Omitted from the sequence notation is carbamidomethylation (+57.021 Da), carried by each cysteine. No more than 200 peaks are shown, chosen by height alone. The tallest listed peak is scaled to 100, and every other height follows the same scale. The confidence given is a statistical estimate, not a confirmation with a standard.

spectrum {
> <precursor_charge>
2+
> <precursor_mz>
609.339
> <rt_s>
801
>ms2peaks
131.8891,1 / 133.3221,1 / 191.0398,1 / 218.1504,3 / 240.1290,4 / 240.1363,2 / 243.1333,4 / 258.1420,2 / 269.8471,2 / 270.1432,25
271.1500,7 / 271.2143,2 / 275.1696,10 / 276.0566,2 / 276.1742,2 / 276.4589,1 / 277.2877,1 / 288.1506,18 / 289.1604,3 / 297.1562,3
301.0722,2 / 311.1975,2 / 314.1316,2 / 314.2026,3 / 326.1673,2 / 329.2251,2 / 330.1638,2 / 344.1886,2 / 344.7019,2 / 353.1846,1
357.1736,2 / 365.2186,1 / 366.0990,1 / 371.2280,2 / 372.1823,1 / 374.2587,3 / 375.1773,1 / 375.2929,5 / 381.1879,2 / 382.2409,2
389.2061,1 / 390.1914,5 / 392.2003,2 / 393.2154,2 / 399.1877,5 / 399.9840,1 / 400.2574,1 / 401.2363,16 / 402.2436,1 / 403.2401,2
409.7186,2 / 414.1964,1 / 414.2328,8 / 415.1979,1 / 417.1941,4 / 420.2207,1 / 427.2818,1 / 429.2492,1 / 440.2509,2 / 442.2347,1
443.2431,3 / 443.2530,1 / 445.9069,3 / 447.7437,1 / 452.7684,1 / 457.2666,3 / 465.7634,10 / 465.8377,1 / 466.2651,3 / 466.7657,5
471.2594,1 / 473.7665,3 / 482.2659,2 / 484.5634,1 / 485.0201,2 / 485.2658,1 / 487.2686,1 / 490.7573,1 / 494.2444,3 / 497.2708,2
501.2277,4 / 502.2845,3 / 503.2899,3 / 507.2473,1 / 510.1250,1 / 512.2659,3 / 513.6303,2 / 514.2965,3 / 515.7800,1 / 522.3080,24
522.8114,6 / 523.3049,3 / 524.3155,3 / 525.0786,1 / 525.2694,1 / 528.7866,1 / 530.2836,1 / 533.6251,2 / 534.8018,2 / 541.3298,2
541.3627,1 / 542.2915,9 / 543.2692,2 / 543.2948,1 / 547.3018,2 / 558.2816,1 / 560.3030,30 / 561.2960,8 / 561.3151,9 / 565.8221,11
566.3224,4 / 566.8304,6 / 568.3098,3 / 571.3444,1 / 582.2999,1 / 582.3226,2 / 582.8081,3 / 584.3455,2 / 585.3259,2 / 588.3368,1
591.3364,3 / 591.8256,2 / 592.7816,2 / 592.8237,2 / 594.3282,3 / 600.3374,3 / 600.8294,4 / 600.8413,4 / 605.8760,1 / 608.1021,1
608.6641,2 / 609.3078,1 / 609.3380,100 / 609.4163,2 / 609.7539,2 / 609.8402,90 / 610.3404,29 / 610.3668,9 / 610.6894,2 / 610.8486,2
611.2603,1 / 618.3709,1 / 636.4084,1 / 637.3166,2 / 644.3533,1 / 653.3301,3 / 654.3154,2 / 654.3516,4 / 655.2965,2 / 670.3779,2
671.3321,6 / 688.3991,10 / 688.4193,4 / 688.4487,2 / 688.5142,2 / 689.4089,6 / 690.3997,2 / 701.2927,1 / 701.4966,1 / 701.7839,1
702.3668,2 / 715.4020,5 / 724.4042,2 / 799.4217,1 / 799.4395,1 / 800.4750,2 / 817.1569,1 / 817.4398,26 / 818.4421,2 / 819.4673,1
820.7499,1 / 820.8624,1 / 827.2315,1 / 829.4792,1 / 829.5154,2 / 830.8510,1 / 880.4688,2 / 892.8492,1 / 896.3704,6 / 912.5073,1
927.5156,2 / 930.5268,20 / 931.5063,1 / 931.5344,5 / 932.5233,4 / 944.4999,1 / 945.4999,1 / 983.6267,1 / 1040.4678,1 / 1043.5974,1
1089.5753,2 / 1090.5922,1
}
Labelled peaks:
218.1504,y2 +AK
275.1696,y3 +G
390.1914,y4 +D
503.2899,y5 +L
560.3030,y6 +G
688.3991,y7 +K
344.7019,y7^2+
817.4398,y8 +E
930.5268,y9 +L
465.7634,y9^2+
1043.5974,y10 +L
522.3080,y10^2+
565.8221,y11^2+ +S
288.1506,b3 +SSL
401.2363,b4 +L
530.2836,b5 +E
715.4020,b7 +KG
258.1420,y3-NH3
372.1823,y4-H2O
485.2658,y5-H2O
542.2915,y6-H2O
543.2692,y6-NH3
670.3779,y7-H2O
799.4217,y8-H2O
912.5073,y9-H2O
270.1432,b3-H2O
512.2659,b5-H2O
502.2845,a5
600.3374,precursor-H2O^2+
600.8294,precursor-NH3^2+
609.3380,precursor^2+
243.1333,internal-LE
357.1736,internal-LDGA
371.2280,internal-LEK
414.2328,internal-KGLD
276.1742,y3 iso1
402.2436,b4 iso1
466.2651,y9^2+ iso1
522.8114,y10^2+ iso1
543.2948,y6-H2O iso1
566.3224,y11^2+ iso1
600.8413,precursor-H2O^2+ iso1
609.8402,precursor^2+ iso1
610.3404,precursor^2+ iso2
818.4421,y8 iso1
931.5344,y9 iso1
Best hit: SSLLEKGLDGAK
How sure: 0.99
Next best: none close
Matched intensity: 64%; From protein: Dermcidin (DCD, P81605); Protein positions: 63-74; Measured neutral mass: 1216.663 Da; Residues the ladder does not order: A11-K12

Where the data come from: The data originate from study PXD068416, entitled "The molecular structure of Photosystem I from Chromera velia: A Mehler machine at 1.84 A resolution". The material is from Chromera velia. The sample: extract: in-gel tryptic digest. Enzyme used for proteolysis: trypsin. Spectra from timsTOF SCP.